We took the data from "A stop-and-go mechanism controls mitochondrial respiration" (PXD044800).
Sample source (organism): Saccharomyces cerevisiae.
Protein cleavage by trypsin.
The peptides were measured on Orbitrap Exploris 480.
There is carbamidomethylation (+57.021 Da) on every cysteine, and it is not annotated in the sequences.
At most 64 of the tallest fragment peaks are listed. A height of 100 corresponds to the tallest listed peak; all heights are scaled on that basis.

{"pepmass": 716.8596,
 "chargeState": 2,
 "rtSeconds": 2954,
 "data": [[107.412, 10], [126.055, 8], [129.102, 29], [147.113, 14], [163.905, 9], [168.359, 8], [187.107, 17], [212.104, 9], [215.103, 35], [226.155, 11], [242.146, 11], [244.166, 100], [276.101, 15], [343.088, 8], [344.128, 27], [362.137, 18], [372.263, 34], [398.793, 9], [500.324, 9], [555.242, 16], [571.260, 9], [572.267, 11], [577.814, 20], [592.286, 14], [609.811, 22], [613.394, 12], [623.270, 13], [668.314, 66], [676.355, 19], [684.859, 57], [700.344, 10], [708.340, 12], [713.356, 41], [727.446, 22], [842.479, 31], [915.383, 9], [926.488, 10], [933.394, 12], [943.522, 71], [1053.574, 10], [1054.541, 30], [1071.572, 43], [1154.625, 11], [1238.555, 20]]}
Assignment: (fo)-SVM(ox)QTDNLQKPK, 70%; S(fo)VM(ox)QTDNLQKPK, 15%
From protein: Mitochondrial glycine transporter YMC1 (YMC1, P32331)
Organism: Saccharomyces cerevisiae
Peak annotations for the leading candidate:
129.102  y1-H2O
147.113  y1
187.107  a2
215.103  b2
226.155  y2-H2O
244.166  y2
276.101  M(ox)Q internal
344.128  b3-H2O
362.137  b3
372.263  y3
500.324  y4
577.814  y10-CH4SO++
609.811  y10++
613.394  y5
684.859  parent-CH4SO++
708.340  parent-NH3++
727.446  y6
842.479  y7
915.383  b8-H2O
926.488  y8-NH3
933.394  b8
943.522  y8
1053.574  y9-H2O
1054.541  y9-NH3
1071.572  y9